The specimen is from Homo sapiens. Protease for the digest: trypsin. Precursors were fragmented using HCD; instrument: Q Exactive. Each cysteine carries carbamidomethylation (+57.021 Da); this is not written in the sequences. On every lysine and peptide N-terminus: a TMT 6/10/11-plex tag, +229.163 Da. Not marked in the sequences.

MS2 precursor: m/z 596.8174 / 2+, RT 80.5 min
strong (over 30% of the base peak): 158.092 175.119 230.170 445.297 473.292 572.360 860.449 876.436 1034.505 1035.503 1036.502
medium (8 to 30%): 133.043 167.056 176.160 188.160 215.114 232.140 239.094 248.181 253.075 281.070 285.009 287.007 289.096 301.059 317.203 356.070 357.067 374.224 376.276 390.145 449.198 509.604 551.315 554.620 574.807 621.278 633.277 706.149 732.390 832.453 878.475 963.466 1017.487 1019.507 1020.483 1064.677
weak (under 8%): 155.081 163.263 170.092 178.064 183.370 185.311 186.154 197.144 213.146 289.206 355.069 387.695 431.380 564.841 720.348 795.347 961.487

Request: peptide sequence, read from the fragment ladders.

Taking the precursor at m/z 596.8174 with its charge of 2+, we get a neutral mass of 1191.620 Da.

y-ion series, C-terminus onward, starting at 19.018 (water plus a proton):
y1 175.119: +156.101 = R
y2 232.140: +57.021 = G
y(n) 621.278: +389.138 = a stretch of undetermined residues
y(n) 720.348: +99.070 = V
y(n) 876.436: +156.088 = possibly R, or G + V (order not shown)
Remainder from the last y ion to MH+: 316.19 = S with the terminal +229.16

Stepping through the b ions from the N-terminus, beginning from a proton (1.007):
b1 317.203: +316.196 = S with the terminal +229.16
b2 374.224: +57.021 = G
b3 473.292: +99.068 = V
b4 572.360: +99.068 = V
b5 732.390: +160.030 = C(+57.02)
b6 860.449: +128.059 = Q
From the last b ion to the whole peptide (MH+, less water): 314.17 = a stretch of undetermined residues

The complement of y 232.140 lies 101.05 from b 860.449: T

It matches SGVVCQTGR, which is 1191.623 Da by calculation.

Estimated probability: 0.99
Ion assignments: 133.043 immonium C(cam) | 158.092 y1-NH3 | 175.119 y1 | 215.114 y2-NH3 | 230.170 intact tag | 232.140 y2 | 289.096 CQ internal | 289.206 a1 | 317.203 b1 | 374.224 b2 | 390.145 CQT internal | 445.297 a3 | 473.292 b3 | 572.360 b4 | 621.278 y5 | 720.348 y6 | 732.390 b5 | 832.453 a6 | 860.449 b6 | 876.436 y8